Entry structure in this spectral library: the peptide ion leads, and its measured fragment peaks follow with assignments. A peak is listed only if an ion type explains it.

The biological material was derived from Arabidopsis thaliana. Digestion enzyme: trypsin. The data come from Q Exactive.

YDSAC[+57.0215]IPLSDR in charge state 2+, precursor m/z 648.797
(133.043 0.13) immonium C(cam)
(136.076 1.00) immonium Y
(158.092 0.04) y(1)-NH3
(175.119 0.37) y(1)
(251.103 0.16) a(2)
(279.097 0.24) b(2)
(319.107 0.06) int SAC[+57.0215]
(348.119 0.13) b(3)-H2O
(366.131 0.07) b(3)
(377.176 0.03) y(3)
(570.288 0.09) y(5)-NH3
(587.315 0.85) y(5)
(700.397 0.17) y(6)
(860.431 0.24) y(7)
(931.464 0.08) y(8)
(1018.495 0.17) y(9)
(1133.526 0.07) y(10)
Conf.: 0.99

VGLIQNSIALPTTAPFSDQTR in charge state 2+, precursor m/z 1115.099
(175.119 0.07) y(1)
(242.149 0.07) int IQ
(243.110 0.03) int QN
(270.181 0.15) b(3)
(404.226 0.19) y(3)
(833.374 0.05) y(7)-NH3
(850.406 0.19) y(7)
(921.438 0.07) y(8)
(1022.494 0.02) y(9)
(1123.546 0.03) y(10)
(1202.586 0.05) y(11)-H2O
(1203.586 0.07) y(11)-H2O M+1
(1220.593 1.00) y(11)
(1333.678 0.17) y(12)
(1404.713 0.34) y(13)
(1517.792 0.10) y(14)
(1604.840 0.09) y(15)
(1718.869 0.09) y(16)
Conf.: 0.99